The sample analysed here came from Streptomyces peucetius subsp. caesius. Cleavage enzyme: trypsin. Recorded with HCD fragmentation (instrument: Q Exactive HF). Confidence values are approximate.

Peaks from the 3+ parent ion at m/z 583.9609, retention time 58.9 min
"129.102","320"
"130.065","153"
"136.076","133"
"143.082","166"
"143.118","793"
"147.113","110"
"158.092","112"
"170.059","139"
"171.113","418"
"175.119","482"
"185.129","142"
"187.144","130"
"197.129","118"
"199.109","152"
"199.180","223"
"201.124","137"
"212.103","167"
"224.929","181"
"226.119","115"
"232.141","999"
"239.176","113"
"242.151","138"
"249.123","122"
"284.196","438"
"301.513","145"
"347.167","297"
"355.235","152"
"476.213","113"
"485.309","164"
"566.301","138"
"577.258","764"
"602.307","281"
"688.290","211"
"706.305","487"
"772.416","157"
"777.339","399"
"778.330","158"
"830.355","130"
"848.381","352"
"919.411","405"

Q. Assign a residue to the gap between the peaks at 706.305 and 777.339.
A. The step is 71.034; alanine (A) has residue mass 71.037 and matches it.

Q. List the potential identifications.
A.
#1 GLLLADTFAAAETEDGR (99%)

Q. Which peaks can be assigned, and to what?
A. internal AA (143.082), a2 (143.118), y1-NH3 (158.092), b2 (171.113), y1 (175.119), internal LA (185.129), y2 (232.141), internal TF (249.123), b3 (284.196), y3 (347.167), y4 (476.213), y5 (577.258), y6-H2O (688.290), y6 (706.305), y7 (777.339), y8 (848.381), y9 (919.411)

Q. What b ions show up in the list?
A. b2 and b3.

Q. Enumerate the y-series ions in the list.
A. y1, y2, y3, y4, y5, y6, y7, y8 and y9.

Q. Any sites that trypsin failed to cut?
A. None were missed.